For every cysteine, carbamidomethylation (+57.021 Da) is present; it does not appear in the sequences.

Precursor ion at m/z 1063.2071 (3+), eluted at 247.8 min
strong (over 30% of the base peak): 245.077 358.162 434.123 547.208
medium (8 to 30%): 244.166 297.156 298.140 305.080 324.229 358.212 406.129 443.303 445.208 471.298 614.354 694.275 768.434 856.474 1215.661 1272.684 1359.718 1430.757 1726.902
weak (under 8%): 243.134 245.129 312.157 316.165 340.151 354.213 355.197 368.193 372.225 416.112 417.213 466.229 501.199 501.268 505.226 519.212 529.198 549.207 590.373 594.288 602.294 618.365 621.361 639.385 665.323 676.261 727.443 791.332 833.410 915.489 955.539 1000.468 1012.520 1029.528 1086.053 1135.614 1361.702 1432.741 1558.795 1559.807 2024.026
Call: (+42.01)-M(+15.99)DELFPLIFPAEPAQASGPYVEIIEQPK (firm)
Modifications: acetylation on the N-terminus and oxidation on M1; Formula: C148H223N31O45S; Precursor error: +5.0 ppm; Share of listed intensity explained: 89%; Bond coverage: 20 of 27; Residues the ladder does not order: M1-D2, P10-E12, P13-A14, P19-Y20, P27-K28
Labelled peaks: internal-EL = 243.134; y(2) = 244.166; internal-DE = 245.077; internal-FP = 245.129; internal-PAQ = 297.156; internal-PAE = 298.140; b(2) = 305.080; internal-FPA = 316.165; internal-PLI = 324.229; internal-DEL-H2O = 340.151; y(3)-H2O = 354.213; y(3)-NH3 = 355.197; internal-DEL = 358.162; internal-LFP = 358.212; internal-PAQA = 368.193; y(3) = 372.225; a(3) = 406.129; b(3)-H2O = 416.112; internal-GPYV = 417.213; b(3) = 434.123; internal-FPAE = 445.208; internal-PAEPA = 466.229; internal-LFPL = 471.298; y(4) = 501.268; internal-DELF = 505.226; a(4) = 519.212; b(4)-H2O = 529.198; b(4) = 547.208; internal-PAEPAQ = 594.288; y(5) = 614.354; internal-PLIFPA = 639.385; b(5)-H2O = 676.261; b(5) = 694.275; y(6) = 727.443; b(6) = 791.332; y(7) = 856.474; y(8) = 955.539; y(19)^2+ = 1012.520; y(20)^2+ = 1086.053; y(10) = 1215.661; y(11) = 1272.684; y(12) = 1359.718; y(13) = 1430.757; y(14) = 1558.795; y(14) M+1 = 1559.807; y(16) = 1726.902; y(19) = 2024.026

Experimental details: Sample: Homo sapiens. Recorded for this sample: material: cell line; strain: OVCAR3. Cleavage enzyme: trypsin. Ion dissociation was performed by HCD.